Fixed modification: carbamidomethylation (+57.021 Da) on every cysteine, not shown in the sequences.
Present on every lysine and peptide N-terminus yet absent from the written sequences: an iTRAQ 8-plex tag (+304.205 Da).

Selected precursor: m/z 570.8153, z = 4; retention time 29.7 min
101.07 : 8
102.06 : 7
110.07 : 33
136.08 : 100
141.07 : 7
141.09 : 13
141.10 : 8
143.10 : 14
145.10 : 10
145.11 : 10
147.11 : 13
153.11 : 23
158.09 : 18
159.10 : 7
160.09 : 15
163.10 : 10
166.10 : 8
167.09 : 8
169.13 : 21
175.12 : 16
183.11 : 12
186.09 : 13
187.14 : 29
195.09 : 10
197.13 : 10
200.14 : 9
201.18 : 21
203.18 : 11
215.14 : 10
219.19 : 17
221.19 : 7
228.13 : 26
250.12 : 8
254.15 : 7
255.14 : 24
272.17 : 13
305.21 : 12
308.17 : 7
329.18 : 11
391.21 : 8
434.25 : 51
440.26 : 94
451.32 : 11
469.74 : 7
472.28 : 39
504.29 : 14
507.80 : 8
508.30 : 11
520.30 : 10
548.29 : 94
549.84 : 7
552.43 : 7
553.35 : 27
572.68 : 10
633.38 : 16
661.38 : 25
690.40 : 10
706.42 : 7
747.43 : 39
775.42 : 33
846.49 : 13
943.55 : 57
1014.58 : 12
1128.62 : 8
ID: ENLNYTLNAPVGHLPAPR
Est. probability: 0.99
Modified residues: only the fixed ones
Share of listed intensity explained: 76%
Bonds covered: 14 of 17
Source protein: Periplasmic protein (MAE_40910, B0JR44)
Position in protein: 151-168
Taxon: Microcystis aeruginosa
Precursor neutral mass: 2279.232 Da
Assignments: 175.12 -> y1 | 272.17 -> y2 | 440.26 -> y4 | 553.35 -> y5 | 690.40 -> y6 | 747.43 -> y7 | 846.49 -> y8 | 943.55 -> y9 | 472.28 -> y9^2+ | 1014.58 -> y10 | 507.80 -> y10^2+ | 1128.62 -> y11 | 434.25 -> b1 | 548.29 -> b2 | 661.38 -> b3 | 775.42 -> b4 | 158.09 -> y1-NH3 | 255.14 -> y2-NH3 | 520.30 -> a2 | 633.38 -> a3 | 167.09 -> int. GH-CO | 169.13 -> int. PV-CO | 186.09 -> int. NA | 187.14 -> int. TL-CO | 195.09 -> int. GH | 197.13 -> int. PV | 200.14 -> int. NL-CO | 215.14 -> int. TL | 228.13 -> int. NL | 254.15 -> int. PVG | 308.17 -> int. GHL | 329.18 -> int. TLN | 391.21 -> int. PVGH | 504.29 -> int. PVGHL | 102.06 -> Imm-E | 110.07 -> Imm-H | 136.08 -> Imm-Y

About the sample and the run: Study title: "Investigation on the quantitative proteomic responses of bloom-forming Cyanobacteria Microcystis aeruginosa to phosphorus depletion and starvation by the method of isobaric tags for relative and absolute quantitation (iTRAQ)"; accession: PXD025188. Organism of origin: Microcystis aeruginosa. Sample details: strain: FACHB-905; material: cells; medium: BG-11 with varied phosphorus; time: 7 days; mixed conditions: phosphorus 5.4 mg/L (2 replicates), 0.054 mg/L (3 replicates), 0 mg/L (3 replicates); fraction: SCX fraction 10. The sample was digested using trypsin. Fragmentation: HCD; instrument: Q Exactive HF.